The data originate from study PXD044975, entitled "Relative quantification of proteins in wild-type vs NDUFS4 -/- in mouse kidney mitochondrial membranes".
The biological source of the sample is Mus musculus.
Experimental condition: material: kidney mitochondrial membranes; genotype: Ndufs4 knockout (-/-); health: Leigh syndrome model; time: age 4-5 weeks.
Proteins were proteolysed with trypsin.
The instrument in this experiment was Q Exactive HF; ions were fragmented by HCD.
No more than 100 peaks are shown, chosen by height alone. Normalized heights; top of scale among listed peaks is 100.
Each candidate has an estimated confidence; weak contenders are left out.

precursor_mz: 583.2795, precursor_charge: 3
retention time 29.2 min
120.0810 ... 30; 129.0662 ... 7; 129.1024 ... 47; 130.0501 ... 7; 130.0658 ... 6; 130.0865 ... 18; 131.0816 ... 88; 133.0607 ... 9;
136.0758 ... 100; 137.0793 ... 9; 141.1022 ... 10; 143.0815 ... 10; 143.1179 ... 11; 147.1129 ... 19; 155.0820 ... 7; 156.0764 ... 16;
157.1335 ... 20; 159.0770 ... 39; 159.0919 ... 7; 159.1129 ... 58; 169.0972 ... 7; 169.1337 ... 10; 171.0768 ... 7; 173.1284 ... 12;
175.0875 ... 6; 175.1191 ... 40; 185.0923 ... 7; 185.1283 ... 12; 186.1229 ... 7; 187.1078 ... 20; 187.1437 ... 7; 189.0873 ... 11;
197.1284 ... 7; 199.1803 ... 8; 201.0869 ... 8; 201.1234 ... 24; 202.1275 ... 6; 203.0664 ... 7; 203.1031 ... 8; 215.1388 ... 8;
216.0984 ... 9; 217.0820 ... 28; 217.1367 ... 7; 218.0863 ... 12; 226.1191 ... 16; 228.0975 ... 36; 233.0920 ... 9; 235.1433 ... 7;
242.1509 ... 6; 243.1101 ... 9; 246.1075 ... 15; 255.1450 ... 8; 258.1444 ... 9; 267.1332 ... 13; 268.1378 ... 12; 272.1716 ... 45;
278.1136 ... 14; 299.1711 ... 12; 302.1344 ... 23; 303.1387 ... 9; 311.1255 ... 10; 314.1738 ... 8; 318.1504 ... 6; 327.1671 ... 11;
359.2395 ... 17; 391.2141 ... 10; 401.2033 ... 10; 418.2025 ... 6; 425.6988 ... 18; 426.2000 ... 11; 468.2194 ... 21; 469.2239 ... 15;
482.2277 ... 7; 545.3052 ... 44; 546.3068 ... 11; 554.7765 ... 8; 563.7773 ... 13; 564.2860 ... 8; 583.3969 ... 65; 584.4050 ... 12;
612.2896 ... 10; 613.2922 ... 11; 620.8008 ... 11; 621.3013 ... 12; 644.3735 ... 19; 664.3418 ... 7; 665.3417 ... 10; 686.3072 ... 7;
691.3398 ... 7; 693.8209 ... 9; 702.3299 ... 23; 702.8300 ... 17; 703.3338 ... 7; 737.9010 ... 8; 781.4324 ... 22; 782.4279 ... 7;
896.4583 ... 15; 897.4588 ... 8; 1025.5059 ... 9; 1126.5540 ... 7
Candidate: SASVYNTEDHVGEAIR (99%)
Elemental formula: C73H114N22O28
Explained intensity: 49%
Backbone bonds with an ion: 12 of 15
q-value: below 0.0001
Source protein: Aldo-keto reductase family 1 member C21 (Akr1c21, Q91WR5)
Protein's organism: Mus musculus
Neutral mass: 1746.817 Da
Order not fixed by the main ion series: S1-A2, G12-E13, A14-I15
Ion assignments:
- 175.1191: y1
- 359.2395: y3
- 545.3052: y5
- 644.3735: y6
- 781.4324: y7
- 391.2141: y7++
- 896.4583: y8
- 1025.5059: y9
- 1126.5540: y10
- 563.7773: y10++
- 620.8008: y11++
- 702.3299: y12++
- 159.0770: b2
- 246.1075: b3
- 314.1738: y6-NH3++
- 554.7765: y10-H2O++
- 612.2896: y11-NH3++
- 693.8209: y12-NH3++
- 228.0975: b3-H2O
- 327.1671: b4-H2O
- 131.0816: a2
- 157.1335: AI-CO internal
- 159.1129: SV-CO internal
- 169.0972: SV-H2O internal
- 185.1283: AI internal
- 187.1078: SV internal
- 201.0869: EA internal
- 216.0984: NT internal
- 258.1444: ASV internal
- 278.1136: YN internal
- 136.0758: imm(Y)
- 137.0793: imm(Y) M+1
- 546.3068: y5 M+1
- 621.3013: y11++ M+1
- 702.8300: y12++ M+1
- 703.3338: y12++ M+2
- 897.4588: y8 M+1